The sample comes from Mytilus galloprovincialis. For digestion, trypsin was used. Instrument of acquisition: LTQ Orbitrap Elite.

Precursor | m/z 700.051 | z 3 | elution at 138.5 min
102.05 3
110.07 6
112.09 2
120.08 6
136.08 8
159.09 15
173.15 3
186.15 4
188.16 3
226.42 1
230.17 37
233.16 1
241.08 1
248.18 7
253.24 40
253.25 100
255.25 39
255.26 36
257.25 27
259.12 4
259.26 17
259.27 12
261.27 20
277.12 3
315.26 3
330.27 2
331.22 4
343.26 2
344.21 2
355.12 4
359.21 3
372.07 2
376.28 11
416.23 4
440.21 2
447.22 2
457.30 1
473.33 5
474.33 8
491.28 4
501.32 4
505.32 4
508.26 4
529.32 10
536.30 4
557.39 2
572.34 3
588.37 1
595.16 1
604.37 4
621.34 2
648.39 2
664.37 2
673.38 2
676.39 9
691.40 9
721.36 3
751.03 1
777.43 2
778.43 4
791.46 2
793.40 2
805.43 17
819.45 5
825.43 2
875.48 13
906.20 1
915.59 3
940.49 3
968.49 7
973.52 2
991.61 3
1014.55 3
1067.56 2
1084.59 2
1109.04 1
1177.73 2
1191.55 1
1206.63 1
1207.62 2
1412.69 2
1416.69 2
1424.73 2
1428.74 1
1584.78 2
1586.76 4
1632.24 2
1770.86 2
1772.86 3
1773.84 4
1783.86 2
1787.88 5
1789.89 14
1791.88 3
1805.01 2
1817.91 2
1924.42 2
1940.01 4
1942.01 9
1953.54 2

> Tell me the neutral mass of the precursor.
Multiplying (m/z − 1.00728) by 3 gives a neutral mass of 2097.131 Da.

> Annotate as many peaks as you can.
376.28 = y1 +K[TMT6plex], 505.32 = y2 +E, 691.40 = y3 +W, 778.43 = y4 +S, 875.48 = y5 +P, 359.21 = b1 +[TMT6plex]-E, 416.23 = b2 +G, 529.32 = b3 +L, 676.39 = b4 +F, 805.43 = b5 +E, 968.49 = b6 +Y, 1067.56 = b7 +V, 673.38 = y3-H2O, 1014.55 = y6-NH3, 1206.63 = b8-NH3, 331.22 = a1, 501.32 = a3, 648.39 = a4, 777.43 = a5, 447.22 = int(GLFE), 102.05 = imm(E), 112.09 = imm(R-NH3), 120.08 = imm(F), 136.08 = imm(Y), 159.09 = imm(W), 230.17 = whole tag

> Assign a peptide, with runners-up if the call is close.
[TMT6plex]-EGLFEYVRPSWEK[TMT6plex]
Confidence: 0.99

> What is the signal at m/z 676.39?
m/z 676.39: b4, the first 4 residues (EGLF), charge 1+.

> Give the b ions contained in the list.
b1, b2, b3, b4, b5, b6 and b7.

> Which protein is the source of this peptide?
Aldehyde dehydrogenase (NAD+) (MGAL_10B059249, A0A8B6EPI5), residues 488 to 500.